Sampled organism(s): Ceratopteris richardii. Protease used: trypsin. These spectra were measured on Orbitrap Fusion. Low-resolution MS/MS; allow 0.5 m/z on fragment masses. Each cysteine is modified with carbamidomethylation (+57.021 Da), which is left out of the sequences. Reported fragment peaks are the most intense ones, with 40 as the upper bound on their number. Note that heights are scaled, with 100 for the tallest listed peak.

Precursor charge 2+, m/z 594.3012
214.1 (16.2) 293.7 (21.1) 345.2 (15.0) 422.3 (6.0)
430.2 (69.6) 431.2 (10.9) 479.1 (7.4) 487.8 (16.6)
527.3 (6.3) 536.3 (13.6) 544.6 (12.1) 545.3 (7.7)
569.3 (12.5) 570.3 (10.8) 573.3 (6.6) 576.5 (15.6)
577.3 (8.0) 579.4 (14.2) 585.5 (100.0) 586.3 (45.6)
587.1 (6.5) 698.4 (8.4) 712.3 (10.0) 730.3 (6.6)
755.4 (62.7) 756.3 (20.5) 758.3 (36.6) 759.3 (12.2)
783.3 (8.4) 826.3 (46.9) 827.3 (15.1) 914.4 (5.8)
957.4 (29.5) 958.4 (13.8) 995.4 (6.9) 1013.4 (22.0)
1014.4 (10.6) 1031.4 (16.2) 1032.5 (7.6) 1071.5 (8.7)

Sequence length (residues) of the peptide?
Its length is 11 residues.

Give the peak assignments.
430.2 (y4), 586.3 (y5), 293.7 (y5(2+)), 422.3 (y8(2+)), 487.8 (y9(2+)), 544.6 (y10(2+)), 214.1 (b2), 345.2 (b3), 758.3 (b7), 1013.4 (b10), 569.3 (y5-NH3), 698.4 (y6-NH3), 755.4 (y7-NH3), 957.4 (y9-NH3), 1071.5 (y10-NH3), 995.4 (b10-H2O), 730.3 (a7), 585.5 (parent-H2O(2+)), 431.2 (y4 M+1), 587.1 (y5 M+1), 756.3 (y7-NH3 M+1), 759.3 (b7 M+1), 958.4 (y9-NH3 M+1), 1014.4 (b10 M+1)

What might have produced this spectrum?
VNMAGERPASR [very high]

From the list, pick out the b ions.
b2, b3, b7 and b10.